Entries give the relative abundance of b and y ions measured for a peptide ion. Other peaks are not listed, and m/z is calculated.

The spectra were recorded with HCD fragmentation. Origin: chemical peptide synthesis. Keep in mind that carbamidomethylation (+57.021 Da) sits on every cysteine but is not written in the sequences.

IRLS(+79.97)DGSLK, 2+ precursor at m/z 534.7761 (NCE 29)
peak 147.113 100 [y1]
peak 260.197 25 [y2]
peak 270.192 14 [b2]
peak 347.229 4 [y3]
peak 383.277 6 [b3]
peak 404.250 71 [y4]
peak 478.234 8 [y8++]
peak 519.277 19 [y5]
peak 665.302 33 [b5]
peak 722.323 4 [b6]
peak 809.355 20 [b7]
peak 922.439 18 [b8]

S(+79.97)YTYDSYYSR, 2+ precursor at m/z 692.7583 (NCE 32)
peak 175.119 13 [y1]
peak 262.151 11 [y2]
peak 331.069 10 [b2]
peak 425.214 17 [y3]
peak 432.117 6 [b3]
peak 588.278 15 [y4]
peak 675.310 57 [y5]
peak 790.337 100 [y6]
peak 953.400 51 [y7]
peak 1054.448 22 [y8]

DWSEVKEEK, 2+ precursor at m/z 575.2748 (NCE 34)
peak 147.113 24 [y1]
peak 276.155 14 [y2]
peak 302.114 35 [b2]
peak 389.146 5 [b3]
peak 405.198 13 [y3]
peak 424.722 10 [y7++]
peak 517.761 11 [y8++]
peak 518.188 5 [b4]
peak 533.293 20 [y4]
peak 617.257 3 [b5]
peak 632.361 23 [y5]
peak 761.404 19 [y6]
peak 848.436 100 [y7]
peak 874.394 7 [b7]
peak 1003.437 3 [b8]

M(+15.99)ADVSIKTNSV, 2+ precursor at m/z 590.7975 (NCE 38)
peak 118.086 10 [y1]
peak 205.118 24 [y2]
peak 219.080 100 [b2]
peak 334.107 80 [b3]
peak 420.209 7 [y4]
peak 433.175 8 [b4]
peak 520.207 6 [b5]
peak 548.304 58 [y5]
peak 661.388 15 [y6]
peak 748.420 22 [y7]
peak 847.488 8 [y8]
peak 962.515 7 [y9]

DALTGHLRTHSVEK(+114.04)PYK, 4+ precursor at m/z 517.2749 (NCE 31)
peak 147.113 8 [y1]
peak 187.071 28 [b2]
peak 300.155 5 [b3]
peak 310.176 3 [y2]
peak 401.203 2 [b4]
peak 407.229 17 [y3]
peak 482.759 3 [y7++]
peak 491.272 2 [y11+++]
peak 536.958 16 [y12+++]
peak 551.288 2 [y8++]
peak 551.791 3 [b10++]
peak 555.966 27 [y13+++]
peak 586.308 2 [b15+++]
peak 589.648 100 [y14+++]
peak 595.307 3 [b11++]
peak 627.343 100 [y15+++]
peak 649.367 7 [y4]
peak 651.022 7 [y16+++]
peak 679.862 5 [y10++]
peak 709.363 3 [b13++]
peak 736.404 12 [y11++]
peak 778.409 10 [y5]
peak 804.934 6 [y12++]
peak 833.445 17 [y13++]
peak 877.478 6 [y6]
peak 883.968 6 [y14++]
peak 964.510 6 [y7]
peak 965.516 3 [b9]

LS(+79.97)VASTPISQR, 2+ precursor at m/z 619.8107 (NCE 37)
peak 175.119 18 [y1]
peak 281.090 7 [b2]
peak 300.677 9 [y5++]
peak 303.178 4 [y2]
peak 351.201 2 [y6++]
peak 380.158 2 [b3]
peak 390.210 16 [y3]
peak 503.294 5 [y4]
peak 600.346 100 [y5]
peak 701.394 22 [y6]
peak 788.426 56 [y7]
peak 859.463 51 [y8]
peak 958.532 9 [y9]

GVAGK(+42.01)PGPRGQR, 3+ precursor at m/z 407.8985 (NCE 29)
peak 157.097 8 [b2]
peak 175.119 3 [y1]
peak 228.134 2 [b3]
peak 384.217 18 [y7++]
peak 469.270 3 [y8++]
peak 497.781 28 [y9++]
peak 524.288 1 [b11++]
peak 533.299 100 [y10++]
peak 767.427 1 [y7]

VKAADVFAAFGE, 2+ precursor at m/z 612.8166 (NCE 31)
peak 148.060 44 [y1]
peak 205.082 100 [y2]
peak 228.171 6 [b2]
peak 299.208 2 [b3]
peak 352.150 47 [y3]
peak 366.208 3 [b7++]
peak 370.245 3 [b4]
peak 401.727 13 [b8++]
peak 423.187 9 [y4]
peak 437.245 5 [b9++]
peak 485.272 12 [b5]
peak 494.225 7 [y5]
peak 584.340 17 [b6]
peak 641.293 6 [y6]
peak 731.409 18 [b7]
peak 802.446 36 [b8]
peak 873.483 76 [b9]
peak 1020.551 25 [b10]
peak 1077.573 7 [b11]

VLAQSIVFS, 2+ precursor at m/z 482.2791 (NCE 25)
peak 106.050 39 [y1]
peak 213.160 18 [b2]
peak 253.118 100 [y2]
peak 352.187 5 [y3]
peak 412.255 8 [b4]
peak 499.287 15 [b5]
peak 612.372 46 [b6]
peak 711.440 40 [b7]

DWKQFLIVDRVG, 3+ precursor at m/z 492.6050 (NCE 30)
peak 273.156 5 [y5++]
peak 302.114 5 [b2]
peak 329.698 1 [y6++]
peak 331.209 13 [y3]
peak 353.171 1 [b5++]
peak 409.713 1 [b6++]
peak 430.208 3 [b3]
peak 446.236 36 [y4]
peak 545.304 100 [y5]
peak 558.267 8 [b4]
peak 587.851 2 [y10++]
peak 658.388 68 [y6]
peak 705.336 27 [b5]
peak 771.472 5 [y7]
peak 818.420 14 [b6]
peak 918.541 1 [y8]
peak 931.504 2 [b7]

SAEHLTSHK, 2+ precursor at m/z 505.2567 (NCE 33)
peak 147.113 100 [y1]
peak 159.076 51 [b2]
peak 284.172 28 [y2]
peak 288.119 8 [b3]
peak 361.701 83 [y6++]
peak 371.204 26 [y3]
peak 425.178 65 [b4]
peak 426.222 32 [y7++]
peak 461.741 26 [y8++]
peak 472.251 54 [y4]
peak 538.262 48 [b5]
peak 585.336 81 [y5]
peak 639.310 24 [b6]
peak 722.394 54 [y6]
peak 726.342 21 [b7]
peak 851.437 27 [y7]
peak 863.401 16 [b8]

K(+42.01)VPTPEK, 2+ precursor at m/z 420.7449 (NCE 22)
peak 147.113 1 [y1]
peak 270.181 41 [b2]
peak 286.158 2 [y5++]
peak 373.208 12 [y3]
peak 474.256 2 [y4]
peak 571.309 100 [y5]
peak 670.377 2 [y6]

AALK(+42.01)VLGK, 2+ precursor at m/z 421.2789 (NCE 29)
peak 143.081 44 [b2]
peak 147.113 13 [y1]
peak 204.134 47 [y2]
peak 256.166 6 [b3]
peak 293.700 4 [y5++]
peak 317.218 43 [y3]
peak 350.242 51 [y6++]
peak 385.760 12 [y7++]
peak 416.287 53 [y4]
peak 426.271 10 [b4]
peak 525.340 6 [b5]
peak 586.392 99 [y5]
peak 699.476 100 [y6]
peak 770.513 21 [y7]

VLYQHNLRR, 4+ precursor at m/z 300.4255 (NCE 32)
peak 175.119 100 [y1]
peak 213.160 2 [b2]
peak 232.474 3 [y5+++]
peak 279.677 6 [y4++]
peak 331.220 3 [y2]
peak 348.207 38 [y5++]
peak 367.209 3 [y8+++]
peak 412.236 35 [y6++]
peak 444.304 3 [y3]
peak 493.768 48 [y7++]
peak 558.347 16 [y4]
peak 695.406 4 [y5]